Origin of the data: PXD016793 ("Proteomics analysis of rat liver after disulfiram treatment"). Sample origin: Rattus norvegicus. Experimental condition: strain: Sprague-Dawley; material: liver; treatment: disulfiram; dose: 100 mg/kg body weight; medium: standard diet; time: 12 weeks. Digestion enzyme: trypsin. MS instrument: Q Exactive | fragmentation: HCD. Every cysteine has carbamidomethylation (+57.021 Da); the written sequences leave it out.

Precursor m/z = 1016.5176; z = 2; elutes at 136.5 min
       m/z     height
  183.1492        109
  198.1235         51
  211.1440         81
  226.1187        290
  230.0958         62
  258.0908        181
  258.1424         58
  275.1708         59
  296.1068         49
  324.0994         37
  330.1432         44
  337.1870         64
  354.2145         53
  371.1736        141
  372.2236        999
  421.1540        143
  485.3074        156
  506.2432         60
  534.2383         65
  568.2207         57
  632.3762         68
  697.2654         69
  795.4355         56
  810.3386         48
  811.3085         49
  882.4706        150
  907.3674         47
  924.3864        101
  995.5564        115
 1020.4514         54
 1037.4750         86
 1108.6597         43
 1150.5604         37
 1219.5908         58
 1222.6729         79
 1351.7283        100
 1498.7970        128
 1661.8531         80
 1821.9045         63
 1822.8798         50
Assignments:
mz,ion
183.1492,a2
198.1235,int. PQ-CO
211.1440,b2
226.1187,int. PQ
230.0958,int. PC-CO
258.0908,int. PC
258.1424,y2-NH3
275.1708,y2
296.1068,int. CY-CO
324.0994,int. CY
354.2145,y3-H2O
371.1736,b3
372.2236,y3
421.1540,int. PCY
485.3074,y4
506.2432,a4
534.2383,b4
568.2207,int. PCYF
632.3762,y5
697.2654,int. PCYFE
795.4355,y6
810.3386,b6
811.3085,int. PCYFEN
882.4706,y7
907.3674,b7-NH3
924.3864,b7
995.5564,y8
1020.4514,b8-NH3
1037.4750,b8
1150.5604,b9
1219.5908,b10-H2O
1222.6729,y10
1351.7283,y11
1498.7970,y12
1661.8531,y13
1821.9045,y14
Proposed sequence: LPCYFENLLSYFLPQK
Match probability: 0.99
Molecular formula: C98H142N20O25S
Error: +1.5 ppm
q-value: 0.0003